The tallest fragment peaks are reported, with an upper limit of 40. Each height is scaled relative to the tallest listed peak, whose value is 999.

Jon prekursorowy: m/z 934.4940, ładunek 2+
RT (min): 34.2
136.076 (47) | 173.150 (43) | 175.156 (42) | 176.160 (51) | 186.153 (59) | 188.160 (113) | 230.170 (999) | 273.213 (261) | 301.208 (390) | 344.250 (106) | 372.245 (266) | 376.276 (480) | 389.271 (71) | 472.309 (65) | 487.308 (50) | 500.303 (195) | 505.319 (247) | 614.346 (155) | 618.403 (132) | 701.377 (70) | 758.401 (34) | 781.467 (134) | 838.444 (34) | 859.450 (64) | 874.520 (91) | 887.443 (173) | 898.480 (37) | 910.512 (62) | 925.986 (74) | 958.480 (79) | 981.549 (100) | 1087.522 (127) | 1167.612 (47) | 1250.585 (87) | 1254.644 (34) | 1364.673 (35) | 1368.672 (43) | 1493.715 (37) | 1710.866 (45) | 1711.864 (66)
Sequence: (tmt)-AAQNSGEAEYIEK(tmt)
Est. probability: 99%
Also possible: n/a
PTMs: a TMT 6/10/11-plex tag on the N-terminus and a TMT 6/10/11-plex tag on K13
Mass error: +0.3 ppm
Intensity explained: 85%
Organism: Mus musculus
Residues whose order the peaks leave open: none
Ions assigned: {"imm(Y)": 136.076, "whole tag": 230.170, "a1": 273.213, "b1": 301.208, "a2": 344.250, "b2": 372.245, "y1": 376.276, "a3": 472.309, "y2-18": 487.308, "b3": 500.303, "y2": 505.319, "b4": 614.346, "y3": 618.403, "b5": 701.377, "b6": 758.401, "y4": 781.467, "a7": 859.450, "b7": 887.443, "y5": 910.512, "parent-17^2+": 925.986, "b8": 958.480, "y6": 981.549, "b9": 1087.522, "y8": 1167.612, "b10": 1250.585, "y9": 1254.644}

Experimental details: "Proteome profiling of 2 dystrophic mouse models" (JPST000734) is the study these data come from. The material is from Mus musculus. Proteome profiling of tibialis anterior muscle from wild-type C57BL/6 mice and two dystrophin-deficient Duchenne muscular dystrophy models (mdx and mdx52) at three ages, with three mice per group. Each age was analysed as one TMT10 set containing all three genotypes, then fractionated by peptide isoelectric focusing. Experimental condition: strain: C57BL/6 background; material: tibialis anterior muscle; health: mixed: healthy and Duchenne muscular dystrophy models; time: 16 weeks of age; multiplexed genotypes: wild type, mdx, mdx52 (3 mice each); fraction: IEF fraction 39. enzyme=trypsin. Tandem mass spectra were obtained on Q Exactive by means of HCD fragmentation.